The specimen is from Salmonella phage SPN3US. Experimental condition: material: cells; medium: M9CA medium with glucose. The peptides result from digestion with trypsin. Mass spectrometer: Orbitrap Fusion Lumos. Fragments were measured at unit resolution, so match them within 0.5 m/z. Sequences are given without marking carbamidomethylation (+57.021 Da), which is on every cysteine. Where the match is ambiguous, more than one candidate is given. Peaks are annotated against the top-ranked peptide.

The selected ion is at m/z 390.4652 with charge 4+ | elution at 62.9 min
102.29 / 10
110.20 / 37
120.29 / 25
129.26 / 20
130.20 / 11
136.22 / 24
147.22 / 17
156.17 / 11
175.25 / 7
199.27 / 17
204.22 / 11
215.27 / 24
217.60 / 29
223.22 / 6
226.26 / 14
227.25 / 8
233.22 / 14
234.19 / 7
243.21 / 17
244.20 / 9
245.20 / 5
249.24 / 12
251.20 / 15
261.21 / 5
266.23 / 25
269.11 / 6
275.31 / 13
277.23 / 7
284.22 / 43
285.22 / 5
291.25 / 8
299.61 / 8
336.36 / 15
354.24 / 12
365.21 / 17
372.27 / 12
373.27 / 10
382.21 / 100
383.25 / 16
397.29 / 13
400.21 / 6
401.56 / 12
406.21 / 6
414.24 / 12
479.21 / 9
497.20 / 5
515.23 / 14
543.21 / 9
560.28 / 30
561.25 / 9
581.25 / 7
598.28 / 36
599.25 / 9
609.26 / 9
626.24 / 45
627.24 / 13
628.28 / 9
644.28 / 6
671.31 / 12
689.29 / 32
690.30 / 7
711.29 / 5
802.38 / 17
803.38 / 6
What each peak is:
ion	m/z
imm(H)	110.20
y1	147.22
y3++	199.27
b4++	249.24
y2	284.22
a3	372.27
b3-H2O	382.21
b3-H2O 13C	383.25
y3	397.29
b3	400.21
y6++	401.56
b4-H2O	479.21
b4	497.20
y4-NH3	543.21
y4	560.28
y4 13C	561.25
b5-H2O	626.24
b5	644.28
y5-H2O	671.31
y5	689.29
y5 13C	690.30
y6	802.38
y6 13C	803.38
Rank 1: ENRPFILEYLHK
Certainty: confident
Mods: none
Order not shown by the fragments: E1-R3